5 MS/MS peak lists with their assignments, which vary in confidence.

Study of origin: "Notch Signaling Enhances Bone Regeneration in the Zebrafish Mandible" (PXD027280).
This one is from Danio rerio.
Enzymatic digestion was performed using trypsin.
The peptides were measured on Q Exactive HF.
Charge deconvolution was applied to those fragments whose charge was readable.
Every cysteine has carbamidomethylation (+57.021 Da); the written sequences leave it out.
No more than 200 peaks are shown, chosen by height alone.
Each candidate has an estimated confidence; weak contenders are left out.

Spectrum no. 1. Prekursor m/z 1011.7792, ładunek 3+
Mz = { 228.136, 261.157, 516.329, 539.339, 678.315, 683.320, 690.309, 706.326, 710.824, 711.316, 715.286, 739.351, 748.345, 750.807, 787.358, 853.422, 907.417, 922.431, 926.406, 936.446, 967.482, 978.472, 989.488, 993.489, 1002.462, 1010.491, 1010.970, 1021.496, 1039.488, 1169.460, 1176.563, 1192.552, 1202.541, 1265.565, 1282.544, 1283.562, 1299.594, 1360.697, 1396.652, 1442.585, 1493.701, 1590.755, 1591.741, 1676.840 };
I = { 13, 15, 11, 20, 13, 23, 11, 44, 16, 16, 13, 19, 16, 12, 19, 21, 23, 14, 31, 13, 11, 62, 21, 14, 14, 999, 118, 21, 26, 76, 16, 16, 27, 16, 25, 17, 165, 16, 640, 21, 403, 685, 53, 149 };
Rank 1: WTGDFVCTSDICPPPPYIENGSYNSR via the M+1 peak
Estimated confidence: highly likely
Cleavages seen: 11 of 25
Protein: Complement factor H (cfh, E2FHP4)
Organism: Danio rerio
Order taken from the database: W1-V6, C7-D10, E19-N20, G21-R26
Assignments:
1590.755	y14+
1396.652	y12+
1493.701	y13+
1299.594	y11+
1169.460	b10+
706.326	b6+
926.406	y8+
1202.541	y10+
1039.488	y9+
1282.544	b11+
683.320	y6+
1442.585	b12+
787.358	y14-NH3++
690.309	y12-NH3++

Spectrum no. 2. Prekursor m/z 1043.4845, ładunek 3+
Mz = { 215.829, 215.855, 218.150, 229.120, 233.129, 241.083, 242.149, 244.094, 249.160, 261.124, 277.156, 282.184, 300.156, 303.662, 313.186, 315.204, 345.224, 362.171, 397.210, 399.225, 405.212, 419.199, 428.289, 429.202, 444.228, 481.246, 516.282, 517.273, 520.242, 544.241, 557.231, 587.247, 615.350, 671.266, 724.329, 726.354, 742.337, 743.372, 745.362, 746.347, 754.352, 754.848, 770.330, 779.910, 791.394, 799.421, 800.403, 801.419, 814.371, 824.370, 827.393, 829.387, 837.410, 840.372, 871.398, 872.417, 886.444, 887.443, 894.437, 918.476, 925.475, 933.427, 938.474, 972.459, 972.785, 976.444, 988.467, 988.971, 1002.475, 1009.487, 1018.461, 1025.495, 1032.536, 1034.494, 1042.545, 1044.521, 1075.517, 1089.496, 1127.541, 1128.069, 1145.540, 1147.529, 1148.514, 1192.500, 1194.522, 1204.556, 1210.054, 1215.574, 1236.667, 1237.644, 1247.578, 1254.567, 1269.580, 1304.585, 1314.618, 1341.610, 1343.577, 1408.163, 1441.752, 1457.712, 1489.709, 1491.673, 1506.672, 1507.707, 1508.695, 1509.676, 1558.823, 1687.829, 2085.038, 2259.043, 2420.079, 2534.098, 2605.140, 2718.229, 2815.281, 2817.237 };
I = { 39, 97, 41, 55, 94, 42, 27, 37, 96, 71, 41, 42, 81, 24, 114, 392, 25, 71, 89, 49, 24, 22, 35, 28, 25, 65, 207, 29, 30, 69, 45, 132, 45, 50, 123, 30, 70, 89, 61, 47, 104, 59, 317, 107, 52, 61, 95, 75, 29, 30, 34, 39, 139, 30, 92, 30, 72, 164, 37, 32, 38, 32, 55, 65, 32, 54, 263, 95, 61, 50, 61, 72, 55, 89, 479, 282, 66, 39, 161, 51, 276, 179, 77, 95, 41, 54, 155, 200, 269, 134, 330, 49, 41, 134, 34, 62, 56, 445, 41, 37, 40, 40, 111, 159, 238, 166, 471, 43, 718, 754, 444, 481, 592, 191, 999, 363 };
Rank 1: VNVPLADCPADFTSRPGDYENTLFICR via the M+1 peak
Estimated confidence: about even
Close rivals: VN[Deamidated]VPLADCPADFTSRPGDYENTLFICR [less likely]
Assignments (best match):
2815.281	y24+
2259.043	y19+
2605.140	y22+
2534.098	y21+
2420.079	b22+
988.467	y16++
1215.574	y9+
2718.229	y23+
1210.054	y20++
313.186	b3+
988.971	y16++ M+1
397.210	PLAD internal
300.156	LAD internal

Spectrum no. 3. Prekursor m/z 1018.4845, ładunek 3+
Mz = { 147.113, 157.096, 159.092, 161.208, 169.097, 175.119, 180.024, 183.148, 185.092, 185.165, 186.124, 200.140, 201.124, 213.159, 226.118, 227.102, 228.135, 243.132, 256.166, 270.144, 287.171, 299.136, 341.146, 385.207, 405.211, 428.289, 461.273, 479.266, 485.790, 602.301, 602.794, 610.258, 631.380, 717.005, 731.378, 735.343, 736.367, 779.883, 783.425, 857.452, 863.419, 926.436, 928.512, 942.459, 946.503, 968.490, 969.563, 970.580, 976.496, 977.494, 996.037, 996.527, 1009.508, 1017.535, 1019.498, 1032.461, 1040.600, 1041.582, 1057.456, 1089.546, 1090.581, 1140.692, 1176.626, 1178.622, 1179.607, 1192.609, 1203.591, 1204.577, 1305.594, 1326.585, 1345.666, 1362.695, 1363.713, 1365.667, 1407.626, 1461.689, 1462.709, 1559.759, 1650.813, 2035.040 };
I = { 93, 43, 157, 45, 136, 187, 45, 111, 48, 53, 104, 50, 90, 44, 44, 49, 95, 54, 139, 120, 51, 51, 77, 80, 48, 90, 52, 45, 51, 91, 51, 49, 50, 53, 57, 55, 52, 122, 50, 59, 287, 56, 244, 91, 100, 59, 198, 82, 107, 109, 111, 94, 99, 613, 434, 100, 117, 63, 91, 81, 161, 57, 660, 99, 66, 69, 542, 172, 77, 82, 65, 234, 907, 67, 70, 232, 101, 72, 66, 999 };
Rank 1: ISHFQSFTAGQEDASNKDVGNARDQMAK via the M+1 peak
Estimated confidence: about even
Assignments:
1204.577	b11+
147.113	y1+
201.124	b2+
1089.546	y10+
243.132	b4++
602.794	b11++
200.140	y2-H2O+

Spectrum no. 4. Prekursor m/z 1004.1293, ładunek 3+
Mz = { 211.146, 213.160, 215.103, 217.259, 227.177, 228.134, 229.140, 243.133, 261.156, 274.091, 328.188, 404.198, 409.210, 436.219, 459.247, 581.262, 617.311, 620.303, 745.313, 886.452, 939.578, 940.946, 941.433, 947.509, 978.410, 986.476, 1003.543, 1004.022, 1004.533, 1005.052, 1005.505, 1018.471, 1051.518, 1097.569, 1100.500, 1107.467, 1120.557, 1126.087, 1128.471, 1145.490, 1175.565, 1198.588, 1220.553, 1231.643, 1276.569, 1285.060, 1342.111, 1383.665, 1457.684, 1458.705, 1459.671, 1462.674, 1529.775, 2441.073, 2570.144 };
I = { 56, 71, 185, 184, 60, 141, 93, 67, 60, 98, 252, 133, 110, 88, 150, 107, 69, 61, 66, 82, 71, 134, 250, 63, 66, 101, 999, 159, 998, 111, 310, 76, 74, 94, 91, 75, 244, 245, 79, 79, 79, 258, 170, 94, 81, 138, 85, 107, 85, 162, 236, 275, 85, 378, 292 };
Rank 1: VDILENQAMDFRN[Deamidated]GFIQLCYGDFDK via the M+1 peak
Estimated confidence: highly likely
Cleavages seen: 10 of 24
Protein: glutathione transferase (gstm.3, B8JIS5)
Organism: Danio rerio
Order taken from the database: V1-D2, N6-D10, R12-N13, G14-I16, Q17-Y20, G21-D22, F23-K25
Assignments:
1462.674	y12+
328.188	b3+
215.103	b2+
1220.553	y20++
1285.060	y21++
940.946	y15++
409.210	y3+
581.262	y5+
1276.569	b11+
1145.490	y9+
1128.471	y9-NH3+

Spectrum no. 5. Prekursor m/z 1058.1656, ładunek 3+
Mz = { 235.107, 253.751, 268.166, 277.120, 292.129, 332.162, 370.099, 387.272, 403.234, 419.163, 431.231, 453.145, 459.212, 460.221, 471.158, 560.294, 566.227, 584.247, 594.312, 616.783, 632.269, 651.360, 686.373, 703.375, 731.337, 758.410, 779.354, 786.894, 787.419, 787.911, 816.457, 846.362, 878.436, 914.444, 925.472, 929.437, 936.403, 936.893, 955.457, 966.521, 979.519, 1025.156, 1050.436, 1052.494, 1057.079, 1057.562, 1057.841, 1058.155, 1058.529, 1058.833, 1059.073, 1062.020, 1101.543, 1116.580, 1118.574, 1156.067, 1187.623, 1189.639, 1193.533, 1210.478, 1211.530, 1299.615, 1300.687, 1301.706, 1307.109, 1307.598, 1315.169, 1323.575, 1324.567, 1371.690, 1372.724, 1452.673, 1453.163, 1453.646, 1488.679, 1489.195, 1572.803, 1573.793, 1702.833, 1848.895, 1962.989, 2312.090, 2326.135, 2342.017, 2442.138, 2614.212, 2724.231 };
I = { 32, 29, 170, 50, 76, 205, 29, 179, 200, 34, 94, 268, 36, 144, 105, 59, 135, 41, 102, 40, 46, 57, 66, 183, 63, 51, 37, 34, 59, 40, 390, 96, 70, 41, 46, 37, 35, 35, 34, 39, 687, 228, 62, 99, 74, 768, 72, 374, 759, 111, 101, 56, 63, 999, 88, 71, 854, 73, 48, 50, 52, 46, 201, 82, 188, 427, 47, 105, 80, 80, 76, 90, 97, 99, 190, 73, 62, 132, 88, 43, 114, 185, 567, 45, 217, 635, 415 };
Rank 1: VPAYQGDDGFCLFESN[Deamidated]AIAHYLSNDVLR
Estimated confidence: highly likely
Precursor error: +4.5 ppm
Cleavages seen: 19 of 27
Protein: Elongation factor 1-gamma (eef1g, Q6PE25)
Organism: Danio rerio
Order taken from the database: V1-P2, G6-D7, G9-F10, S15-N16, S23-D25, V26-R28
Assignments:
1116.580	y9+
1187.623	y10+
979.519	y8+
2614.212	y23+
1307.598	y23++
2724.231	y24-H2O+
816.457	y7+
1058.155	precursor+++
2442.138	y21+
332.162	PAY internal
1300.687	y11+
403.234	a4+
1488.679	y26++
703.375	y6+
387.272	y3+
268.166	b3+
460.221	PAYQ internal
1573.793	y14+
1962.989	y17+
1323.575	b12+
594.312	y10++
1052.494	precursor-NH3+++
846.362	b8+
431.231	b4+
1702.833	y15+
1324.567	b12+ M+1
292.129	YQ internal
686.373	y12++
731.337	b7+
1062.020	y18++
277.120	FE internal
1210.478	b11+
632.269	PAYQGD internal
925.472	y16++
235.107	AY internal